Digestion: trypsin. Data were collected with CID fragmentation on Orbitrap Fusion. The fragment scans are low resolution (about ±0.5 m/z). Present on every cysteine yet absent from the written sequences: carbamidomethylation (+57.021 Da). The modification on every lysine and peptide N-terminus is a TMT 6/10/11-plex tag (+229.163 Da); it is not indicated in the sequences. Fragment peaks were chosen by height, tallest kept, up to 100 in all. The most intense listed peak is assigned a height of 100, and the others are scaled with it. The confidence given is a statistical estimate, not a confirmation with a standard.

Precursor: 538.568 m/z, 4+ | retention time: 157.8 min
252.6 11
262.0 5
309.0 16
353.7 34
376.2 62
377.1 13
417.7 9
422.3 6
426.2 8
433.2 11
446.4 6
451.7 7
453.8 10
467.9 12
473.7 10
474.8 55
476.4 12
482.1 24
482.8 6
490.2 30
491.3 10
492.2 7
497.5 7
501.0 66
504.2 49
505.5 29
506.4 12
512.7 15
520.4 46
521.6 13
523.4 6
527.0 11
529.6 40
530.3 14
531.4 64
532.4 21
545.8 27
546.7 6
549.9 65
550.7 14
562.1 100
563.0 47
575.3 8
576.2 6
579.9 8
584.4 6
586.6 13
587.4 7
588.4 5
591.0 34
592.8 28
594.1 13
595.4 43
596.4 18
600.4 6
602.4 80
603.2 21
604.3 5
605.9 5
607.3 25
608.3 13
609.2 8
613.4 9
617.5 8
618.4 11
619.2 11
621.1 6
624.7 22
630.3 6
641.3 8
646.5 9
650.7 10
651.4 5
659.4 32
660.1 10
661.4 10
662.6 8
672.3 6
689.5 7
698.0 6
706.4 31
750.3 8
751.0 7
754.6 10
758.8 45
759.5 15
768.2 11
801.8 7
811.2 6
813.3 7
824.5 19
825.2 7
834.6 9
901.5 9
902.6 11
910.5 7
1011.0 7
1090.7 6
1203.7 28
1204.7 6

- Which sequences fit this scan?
  YTIVQQQIPSFLQK (confidence 99%)

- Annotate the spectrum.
    376.2 y1 +K
  504.2 y2 +Q
  252.6 y2++
  617.5 y3 +L
  426.2 y5++ +SF
  474.8 y6++ +P
  531.4 y7++ +I
  595.4 y8++ +Q
  659.4 y9++ +Q
  607.3 b3 +YTI
  706.4 b4 +V
  353.7 b4++
  1090.7 b7 +QQQ
  545.8 b7++
  1203.7 b8 +I
  602.4 b8++
  768.2 b11++ +PSF
  824.5 b12++ +L
  600.4 y3-NH3
  377.1 y1 isotope
  608.3 b3 isotope
  1204.7 b8 isotope

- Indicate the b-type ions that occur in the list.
  b3, b4, b7, b8, b11 and b12.

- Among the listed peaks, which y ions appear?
  y1, y2, y3, y5, y6, y7, y8 and y9.